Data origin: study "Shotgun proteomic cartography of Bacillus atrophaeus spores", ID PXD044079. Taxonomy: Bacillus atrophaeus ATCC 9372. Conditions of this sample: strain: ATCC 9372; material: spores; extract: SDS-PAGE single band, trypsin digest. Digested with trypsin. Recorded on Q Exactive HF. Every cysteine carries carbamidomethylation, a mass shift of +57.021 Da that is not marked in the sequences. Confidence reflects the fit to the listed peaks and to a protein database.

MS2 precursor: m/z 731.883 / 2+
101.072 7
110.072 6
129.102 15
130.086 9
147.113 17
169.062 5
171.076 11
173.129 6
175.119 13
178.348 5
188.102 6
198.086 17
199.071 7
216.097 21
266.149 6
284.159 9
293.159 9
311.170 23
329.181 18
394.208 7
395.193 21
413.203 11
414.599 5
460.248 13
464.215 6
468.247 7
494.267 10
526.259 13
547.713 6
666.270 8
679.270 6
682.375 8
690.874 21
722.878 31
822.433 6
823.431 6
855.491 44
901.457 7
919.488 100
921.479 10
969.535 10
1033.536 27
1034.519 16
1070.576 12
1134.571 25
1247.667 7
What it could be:
#1 QSITNPNTIM[Oxidation]SIK [0.99]
Modifications: oxidation on M10 | Chemical formula: C61H107N17O22S | Calculated monoisotopic mass: 1461.7497 Da | Intensity explained: 70% | Cleavages seen: 7 of 12 | Protein: Chaperone protein DnaK (dnaK, A0ABN3ZBE7) | Species: Bacillus atrophaeus | Residues whose order the peaks leave open: Q1-S2, N7-I9, M10-I12
Annotation: 147.113 y1 | 494.267 y4 | 822.433 y7 | 919.488 y8 | 460.248 y8(2+) | 1033.536 y9 | 1134.571 y10 | 1247.667 y11 | 216.097 b2 | 329.181 b3 | 129.102 y1-H2O | 130.086 y1-NH3 | 855.491 y8-CH4SO | 969.535 y9-CH4SO | 1070.576 y10-CH4SO | 198.086 b2-H2O | 199.071 b2-NH3 | 311.170 b3-H2O | 413.203 b4-NH3 | 526.259 b5-H2O | 101.072 a1 | 188.102 a2 | 722.878 precursor-H2O(2+) | 823.431 y7 13C